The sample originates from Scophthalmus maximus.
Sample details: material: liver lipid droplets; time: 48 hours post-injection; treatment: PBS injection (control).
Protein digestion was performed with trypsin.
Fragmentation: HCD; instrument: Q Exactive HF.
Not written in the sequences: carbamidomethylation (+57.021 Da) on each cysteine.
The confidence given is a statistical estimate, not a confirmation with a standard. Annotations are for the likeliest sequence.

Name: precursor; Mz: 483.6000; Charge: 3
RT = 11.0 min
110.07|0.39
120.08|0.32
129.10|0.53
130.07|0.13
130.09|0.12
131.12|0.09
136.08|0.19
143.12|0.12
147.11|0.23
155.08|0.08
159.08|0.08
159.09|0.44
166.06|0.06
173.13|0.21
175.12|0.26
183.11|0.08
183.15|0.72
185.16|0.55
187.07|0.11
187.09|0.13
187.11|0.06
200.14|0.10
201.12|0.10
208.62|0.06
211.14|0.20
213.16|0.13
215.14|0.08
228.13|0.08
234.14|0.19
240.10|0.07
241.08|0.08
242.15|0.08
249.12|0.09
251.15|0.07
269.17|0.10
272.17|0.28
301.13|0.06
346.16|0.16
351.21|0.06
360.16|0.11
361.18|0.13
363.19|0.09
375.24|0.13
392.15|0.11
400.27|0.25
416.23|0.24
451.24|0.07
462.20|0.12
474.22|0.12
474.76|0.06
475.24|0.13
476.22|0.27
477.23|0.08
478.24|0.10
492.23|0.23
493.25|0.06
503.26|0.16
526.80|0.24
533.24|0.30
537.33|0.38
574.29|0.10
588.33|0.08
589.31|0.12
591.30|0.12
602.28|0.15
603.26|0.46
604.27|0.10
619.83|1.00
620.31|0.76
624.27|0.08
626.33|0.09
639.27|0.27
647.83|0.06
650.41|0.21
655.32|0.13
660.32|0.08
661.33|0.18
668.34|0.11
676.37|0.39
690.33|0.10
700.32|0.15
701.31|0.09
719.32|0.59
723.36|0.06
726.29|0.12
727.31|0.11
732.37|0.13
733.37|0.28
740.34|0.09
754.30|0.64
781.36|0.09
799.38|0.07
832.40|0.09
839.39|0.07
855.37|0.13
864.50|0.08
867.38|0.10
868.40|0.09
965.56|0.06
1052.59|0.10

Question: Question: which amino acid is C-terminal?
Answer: Residue: arginine (R).

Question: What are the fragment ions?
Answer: y1 +R = 175.12, y2 +P = 272.17, y3 +K = 400.27, y4 +H = 537.33, y4^2+ = 269.17, y5 +L = 650.41, y6^2+ +V = 375.24, y7 +D = 864.50, y8 +T = 965.56, y9 +S = 1052.59, y9^2+ = 526.80, y11^2+ +GE = 619.83, y12^2+ +L = 676.37, b2 +PL = 211.14, b7 = 700.32, b8 +V = 799.38, a2 = 183.15, imm(H) = 110.07

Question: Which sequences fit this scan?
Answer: PLGESTDVLHKPR
Assignment confidence: very high, 99%

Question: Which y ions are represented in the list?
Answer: y1, y2, y3, y4, y5, y6, y7, y8, y9, y11 and y12.

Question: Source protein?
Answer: non-specific serine/threonine protein kinase (F2P81_012647, A0A6A4SQ80), residues 1893 to 1905; it is shared, with other genes numbering 1.

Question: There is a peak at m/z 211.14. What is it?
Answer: The ion at m/z 211.14 is b2, corresponding to the first 2 residues (PL), charge 1+.